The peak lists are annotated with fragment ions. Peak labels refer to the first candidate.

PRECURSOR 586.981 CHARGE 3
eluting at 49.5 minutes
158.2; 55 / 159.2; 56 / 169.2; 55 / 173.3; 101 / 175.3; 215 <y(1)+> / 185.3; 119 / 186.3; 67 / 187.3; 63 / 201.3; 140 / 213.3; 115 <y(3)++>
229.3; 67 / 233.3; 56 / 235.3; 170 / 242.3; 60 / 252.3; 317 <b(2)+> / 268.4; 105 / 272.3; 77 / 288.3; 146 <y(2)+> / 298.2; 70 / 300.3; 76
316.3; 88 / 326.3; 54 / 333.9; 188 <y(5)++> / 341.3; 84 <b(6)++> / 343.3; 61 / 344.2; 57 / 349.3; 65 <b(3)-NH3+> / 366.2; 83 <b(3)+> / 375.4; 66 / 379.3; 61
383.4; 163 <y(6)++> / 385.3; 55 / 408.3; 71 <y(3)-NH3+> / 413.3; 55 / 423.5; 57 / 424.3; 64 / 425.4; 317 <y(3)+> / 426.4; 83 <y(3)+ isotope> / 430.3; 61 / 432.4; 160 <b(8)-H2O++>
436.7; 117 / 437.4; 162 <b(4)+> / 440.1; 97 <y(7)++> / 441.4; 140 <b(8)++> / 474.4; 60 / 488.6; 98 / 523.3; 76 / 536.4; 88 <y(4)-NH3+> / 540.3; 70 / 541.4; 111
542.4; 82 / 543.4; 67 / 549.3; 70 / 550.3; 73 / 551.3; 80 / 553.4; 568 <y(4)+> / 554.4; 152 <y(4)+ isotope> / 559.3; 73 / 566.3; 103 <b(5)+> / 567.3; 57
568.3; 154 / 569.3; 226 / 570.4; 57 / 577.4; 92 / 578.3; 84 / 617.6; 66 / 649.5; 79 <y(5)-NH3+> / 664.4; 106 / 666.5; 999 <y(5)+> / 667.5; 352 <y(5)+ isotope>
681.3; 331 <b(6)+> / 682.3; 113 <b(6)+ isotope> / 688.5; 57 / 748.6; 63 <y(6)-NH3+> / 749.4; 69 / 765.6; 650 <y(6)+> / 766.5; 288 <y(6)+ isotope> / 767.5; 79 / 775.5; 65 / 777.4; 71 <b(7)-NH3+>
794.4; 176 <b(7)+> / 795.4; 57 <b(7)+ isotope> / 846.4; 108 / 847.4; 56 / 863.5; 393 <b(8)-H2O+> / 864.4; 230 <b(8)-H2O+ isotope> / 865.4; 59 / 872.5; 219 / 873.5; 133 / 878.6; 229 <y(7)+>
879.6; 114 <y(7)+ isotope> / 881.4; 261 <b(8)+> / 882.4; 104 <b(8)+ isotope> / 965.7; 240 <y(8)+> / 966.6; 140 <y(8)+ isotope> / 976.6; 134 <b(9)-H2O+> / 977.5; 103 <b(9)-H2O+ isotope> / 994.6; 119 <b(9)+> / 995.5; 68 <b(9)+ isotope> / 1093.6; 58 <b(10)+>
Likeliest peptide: NHNAEDLSLVLQHIR
Posterior probability: 0.99
Other contenders: n/a
Molecular formula: C75H123N25O24
Explained intensity: 65%
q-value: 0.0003
Species: Trypanosoma brucei

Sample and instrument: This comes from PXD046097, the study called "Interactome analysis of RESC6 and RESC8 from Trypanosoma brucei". Organism of origin: Trypanosoma brucei. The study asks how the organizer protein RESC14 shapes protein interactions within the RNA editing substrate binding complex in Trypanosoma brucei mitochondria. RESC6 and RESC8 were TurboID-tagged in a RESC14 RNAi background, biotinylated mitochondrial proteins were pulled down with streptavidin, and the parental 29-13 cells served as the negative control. Conditions of this sample: strain: procyclic form 29-13; material: mitochondrial extract; extract: streptavidin pulldown of biotinylated proteins; genotype: RESC6-TurboID, RESC14 RNAi. Proteolysis was carried out with trypsin. Run on Orbitrap Fusion Lumos, fragmented with HCD. Fragment masses are of low resolution, good to about 0.5 m/z.